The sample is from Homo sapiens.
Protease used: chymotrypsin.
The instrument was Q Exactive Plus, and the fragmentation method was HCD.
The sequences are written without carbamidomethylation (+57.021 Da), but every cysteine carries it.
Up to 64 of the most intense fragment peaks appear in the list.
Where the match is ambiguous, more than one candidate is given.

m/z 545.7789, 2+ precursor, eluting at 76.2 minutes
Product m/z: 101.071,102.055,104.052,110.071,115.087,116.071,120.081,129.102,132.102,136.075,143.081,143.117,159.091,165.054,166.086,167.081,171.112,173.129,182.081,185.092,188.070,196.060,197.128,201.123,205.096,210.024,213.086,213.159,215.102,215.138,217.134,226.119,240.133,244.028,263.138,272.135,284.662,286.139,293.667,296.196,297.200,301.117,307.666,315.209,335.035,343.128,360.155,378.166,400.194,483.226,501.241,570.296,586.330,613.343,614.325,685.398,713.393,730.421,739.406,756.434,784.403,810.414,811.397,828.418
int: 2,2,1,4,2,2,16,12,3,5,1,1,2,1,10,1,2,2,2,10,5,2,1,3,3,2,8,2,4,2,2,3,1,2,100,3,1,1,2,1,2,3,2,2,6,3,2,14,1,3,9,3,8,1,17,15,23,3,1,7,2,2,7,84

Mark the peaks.
166.09 y1 +F, 263.14 y2 +P, 378.17 y3 +D, 272.14 b2 +RD, 400.19 b3 +Q, 501.24 b4 +T, 614.33 b5 +I, 307.67 b5^2, 713.39 b6 +V, 828.42 b7 +D, 360.16 y3-H2O, 483.23 b4-H2O, 810.41 b7-H2O, 811.40 b7-NH3, 586.33 a5, 685.40 a6, 185.09 int(DP-CO), 197.13 int(TI-H2O), 213.09 int(DP), 213.16 int(IV), 215.10 int(VD), 215.14 int(TI), 101.07 immonium Q, 120.08 immonium F

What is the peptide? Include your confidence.
#1 RDQTIVDPF [99%]

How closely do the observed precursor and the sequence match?
Calculated m/z 545.7800 implies an error of -2.0 ppm.

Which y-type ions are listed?
y1, y2 and y3.